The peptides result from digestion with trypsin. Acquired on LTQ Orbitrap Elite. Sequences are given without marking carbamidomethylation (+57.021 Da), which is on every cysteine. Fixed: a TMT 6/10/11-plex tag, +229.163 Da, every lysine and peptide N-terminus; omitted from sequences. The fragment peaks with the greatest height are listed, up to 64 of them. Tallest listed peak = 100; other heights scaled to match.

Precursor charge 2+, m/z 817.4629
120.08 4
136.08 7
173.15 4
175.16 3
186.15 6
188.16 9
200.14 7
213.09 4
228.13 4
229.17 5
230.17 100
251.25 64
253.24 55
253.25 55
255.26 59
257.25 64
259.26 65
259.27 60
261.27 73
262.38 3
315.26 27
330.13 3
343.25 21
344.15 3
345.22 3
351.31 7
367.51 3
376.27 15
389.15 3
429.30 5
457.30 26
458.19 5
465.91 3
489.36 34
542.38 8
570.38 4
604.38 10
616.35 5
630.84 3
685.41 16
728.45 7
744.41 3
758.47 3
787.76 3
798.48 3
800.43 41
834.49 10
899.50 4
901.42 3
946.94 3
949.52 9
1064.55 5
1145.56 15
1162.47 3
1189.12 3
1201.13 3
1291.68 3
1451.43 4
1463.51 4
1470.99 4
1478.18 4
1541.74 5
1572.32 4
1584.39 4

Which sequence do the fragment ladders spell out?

Precursor m/z 817.4629, charge 2+, neutral mass 1632.911 Da.

Beginning at water plus a proton (19.018), read the y ions from the C-terminus:
y1 376.27: +357.25 = K(+229.16)
y2 489.36: +113.09 = L/I
y3 604.38: +115.02 = D
y5 834.49: +230.11 = a gap, perhaps E + T, or M + V
y6 949.52: +115.03 = D
y7 1064.55: +115.03 = D
Between the last y ion and the whole peptide (MH+): 569.37 = a stretch of undetermined residues

For the b series, read from the N-terminus and start from a proton (1.007):
b1 343.25: +342.24 = L/I with the terminal +229.16
b2 457.30: +114.05 = N
b3 570.38: +113.08 = L/I
b4 685.41: +115.03 = D
b5 800.43: +115.02 = D
b6 899.50: +99.07 = V
b8 1145.56: +246.06 = a gap, perhaps D + M
MH+ less water exceeds the last b ion by 470.35, corresponding to a gap, perhaps K(+229.16) + L/I

Given the precursor mass, the b ion at 899.50 and the y ion at 604.38 break bonds that are 131.05 apart: M

The assignment is INIDDVMDLK, and calculation gives its mass as 1632.916 Da. The masses do not tell L from I, so that choice is not read from the ladders.

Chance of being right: 0.99
Fragment ions: [(230.17, "cleaved tag"), (315.26, "a1"), (330.13, "DDV internal"), (343.25, "b1"), (344.15, "IDD internal"), (376.27, "y1"), (429.30, "a2"), (457.30, "b2"), (458.19, "NIDD internal"), (489.36, "y2"), (542.38, "a3"), (570.38, "b3"), (604.38, "y3"), (685.41, "b4"), (800.43, "b5"), (834.49, "y5"), (899.50, "b6"), (949.52, "y6"), (1064.55, "y7"), (1145.56, "b8")]